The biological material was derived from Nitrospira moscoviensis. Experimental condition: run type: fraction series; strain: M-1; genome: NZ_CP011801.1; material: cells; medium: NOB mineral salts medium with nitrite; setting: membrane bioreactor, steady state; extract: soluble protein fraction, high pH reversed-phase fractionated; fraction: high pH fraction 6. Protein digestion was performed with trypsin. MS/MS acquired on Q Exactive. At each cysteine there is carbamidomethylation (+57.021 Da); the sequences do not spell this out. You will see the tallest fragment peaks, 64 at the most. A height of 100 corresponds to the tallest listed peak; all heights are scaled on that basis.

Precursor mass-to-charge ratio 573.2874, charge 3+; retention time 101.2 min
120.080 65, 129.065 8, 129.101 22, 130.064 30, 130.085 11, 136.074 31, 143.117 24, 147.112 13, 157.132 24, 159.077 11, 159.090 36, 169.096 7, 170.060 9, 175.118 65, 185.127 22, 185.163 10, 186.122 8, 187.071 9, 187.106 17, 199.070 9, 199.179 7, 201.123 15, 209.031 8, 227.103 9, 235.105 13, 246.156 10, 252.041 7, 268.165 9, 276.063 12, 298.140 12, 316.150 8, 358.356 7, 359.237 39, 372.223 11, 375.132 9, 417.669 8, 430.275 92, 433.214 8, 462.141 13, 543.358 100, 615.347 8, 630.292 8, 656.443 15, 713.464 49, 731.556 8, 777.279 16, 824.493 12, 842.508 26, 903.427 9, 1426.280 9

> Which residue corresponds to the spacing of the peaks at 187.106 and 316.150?
The distance between the peaks is 129.044, which fits the residue mass of glutamate (E), 129.043.

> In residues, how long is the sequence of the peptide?
15 residues long.

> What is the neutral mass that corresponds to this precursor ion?
The value is 1716.840 Da, the product of (m/z − 1.00728) and 3.

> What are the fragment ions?
mz,ion
175.12,y1
246.16,y2
359.24,y3
430.28,y4
543.36,y5
656.44,y6
713.46,y7
842.51,y8
187.11,b2
316.15,b3
777.28,b6
824.49,y8-H2O
169.10,b2-H2O
298.14,b3-H2O
157.13,internal-LA-CO
159.08,internal-EG-CO
185.13,internal-LA
187.07,internal-EG
276.06,internal-CD
375.13,internal-CDV
462.14,internal-WCD
159.09,Imm-W

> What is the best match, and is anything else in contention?
VSEWCDVEGILALAR
Reliability: confident, 99%

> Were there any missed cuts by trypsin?
Count: 0.

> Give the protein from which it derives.
Cobyrinate a,c-diamide synthase (cobB, A0A0K2GAQ6), residues 212 to 226.

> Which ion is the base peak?
Ion: y5. m/z: 543.358. Corresponds to the last 5 residues (LALAR), charge 1+.